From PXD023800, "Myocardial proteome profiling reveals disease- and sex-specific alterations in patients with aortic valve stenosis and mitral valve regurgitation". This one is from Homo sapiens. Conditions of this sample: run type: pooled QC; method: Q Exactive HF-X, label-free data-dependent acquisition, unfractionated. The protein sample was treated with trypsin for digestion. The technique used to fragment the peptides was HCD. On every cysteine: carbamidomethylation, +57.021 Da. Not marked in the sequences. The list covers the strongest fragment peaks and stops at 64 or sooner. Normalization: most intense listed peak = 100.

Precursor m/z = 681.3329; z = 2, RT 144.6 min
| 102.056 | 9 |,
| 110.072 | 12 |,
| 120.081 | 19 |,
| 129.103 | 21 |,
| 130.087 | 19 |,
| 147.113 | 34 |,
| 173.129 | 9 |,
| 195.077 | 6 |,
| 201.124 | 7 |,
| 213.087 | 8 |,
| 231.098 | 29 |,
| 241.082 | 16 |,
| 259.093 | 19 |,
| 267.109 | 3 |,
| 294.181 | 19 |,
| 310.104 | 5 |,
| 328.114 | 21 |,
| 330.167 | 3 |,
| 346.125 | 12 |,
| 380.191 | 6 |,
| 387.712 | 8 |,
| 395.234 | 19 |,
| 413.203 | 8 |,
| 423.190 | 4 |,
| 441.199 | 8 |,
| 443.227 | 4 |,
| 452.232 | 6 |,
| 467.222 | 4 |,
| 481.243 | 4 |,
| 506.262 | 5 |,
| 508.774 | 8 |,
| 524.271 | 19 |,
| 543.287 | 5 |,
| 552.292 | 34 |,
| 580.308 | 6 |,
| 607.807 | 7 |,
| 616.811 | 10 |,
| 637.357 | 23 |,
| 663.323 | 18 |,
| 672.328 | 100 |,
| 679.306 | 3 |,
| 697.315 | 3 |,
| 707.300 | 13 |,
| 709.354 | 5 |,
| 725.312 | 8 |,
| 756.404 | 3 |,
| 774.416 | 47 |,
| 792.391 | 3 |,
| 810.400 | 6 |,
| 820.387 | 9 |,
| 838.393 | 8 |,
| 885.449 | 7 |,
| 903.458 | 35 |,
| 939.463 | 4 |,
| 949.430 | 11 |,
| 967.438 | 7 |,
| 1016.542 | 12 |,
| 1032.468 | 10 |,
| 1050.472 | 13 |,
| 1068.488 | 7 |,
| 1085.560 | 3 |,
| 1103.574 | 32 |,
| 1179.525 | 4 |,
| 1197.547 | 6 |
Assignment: EESLEHLETFK, near certain, 99%
Molecular formula: C60H92N14O22
Calculated mass: 1360.6511 Da
Precursor mass error: +0.1 ppm
Matched intensity: 90%
Bond coverage: 10 of 10
Stretches of unproven order: none
Peak labels: 102.056 = a1 | 110.072 = imm H | 120.081 = imm F | 129.103 = y1-H2O | 130.087 = y1-NH3 | 147.113 = y1 | 173.129 = int(SL-CO) | 201.124 = int(SL) | 231.098 = a2 | 241.082 = b2-H2O | 259.093 = b2 | 267.109 = int(EH) | 294.181 = y2 | 328.114 = b3-H2O | 330.167 = int(ESL) | 346.125 = b3 | 380.191 = int(LEH) | 387.712 = y6++ | 395.234 = y3 | 441.199 = b4-H2O | 443.227 = y7-H2O++ | 452.232 = y7++ | 467.222 = int(SLEH) | 481.243 = int(HLET) | 506.262 = y4-H2O | 508.774 = y8++ | 524.271 = y4 | 543.287 = y9-H2O++ | 552.292 = y9++ | 607.807 = y10-H2O++ | 616.811 = y10++ | 637.357 = y5 | 672.328 = precursor-H2O++ | 697.315 = a6 | 707.300 = b6-H2O | 725.312 = b6 | 756.404 = y6-H2O | 774.416 = y6 | 810.400 = a7 | 820.387 = b7-H2O | 838.393 = b7 | 885.449 = y7-H2O | 903.458 = y7 | 949.430 = b8-H2O | 967.438 = b8 | 1016.542 = y8 | 1050.472 = b9-H2O | 1068.488 = b9 | 1085.560 = y9-H2O | 1103.574 = y9 | 1197.547 = b10-H2O